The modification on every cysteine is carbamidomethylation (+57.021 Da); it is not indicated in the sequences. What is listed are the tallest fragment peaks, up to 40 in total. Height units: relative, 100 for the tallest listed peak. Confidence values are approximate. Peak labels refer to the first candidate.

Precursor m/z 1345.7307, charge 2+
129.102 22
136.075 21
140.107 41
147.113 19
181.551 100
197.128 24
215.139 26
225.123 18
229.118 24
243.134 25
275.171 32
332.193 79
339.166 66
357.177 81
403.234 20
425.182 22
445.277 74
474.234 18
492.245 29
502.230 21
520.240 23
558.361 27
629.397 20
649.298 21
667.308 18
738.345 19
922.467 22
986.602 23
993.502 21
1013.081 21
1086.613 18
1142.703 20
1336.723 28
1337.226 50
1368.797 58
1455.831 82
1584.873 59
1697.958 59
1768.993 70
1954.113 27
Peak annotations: 129.10 = y1-H2O; 136.08 = imm Y; 147.11 = y1; 215.14 = a2; 225.12 = b2-H2O; 243.13 = b2; 275.17 = y3; 332.19 = y4; 339.17 = b3-H2O; 357.18 = b3; 403.23 = int. FAK[Propionyl]; 425.18 = int. NYF; 445.28 = y5; 492.25 = a4; 502.23 = b4-H2O; 520.24 = b4; 558.36 = y6; 629.40 = y7; 649.30 = b5-H2O; 667.31 = b5; 738.35 = b6; 922.47 = b7; 986.60 = y10; 993.50 = b8; 1142.70 = y11; 1336.72 = precursor-H2O 2+; 1337.23 = precursor-NH3 2+; 1368.80 = y13; 1455.83 = y14; 1584.87 = y15; 1697.96 = y16; 1768.99 = y17
Top candidate: ELNYFAK[Propionyl]ALESPERPFLAILGGAK (90%)
Molecular formula: C126H196N30O35 | Precursor error: -0.4 ppm | Bond coverage: 18 of 23 | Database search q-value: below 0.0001 | Source protein: Phosphoglycerate kinase 1 (PGK1, P00558) | Protein's organism: Homo sapiens

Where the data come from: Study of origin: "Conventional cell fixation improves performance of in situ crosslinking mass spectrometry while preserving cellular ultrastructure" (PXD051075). Organisms in this study: Escherichia coli and Homo sapiens. The proteins were cleaved with trypsin. For these measurements the instrument was Orbitrap Eclipse and fragmentation was done by HCD.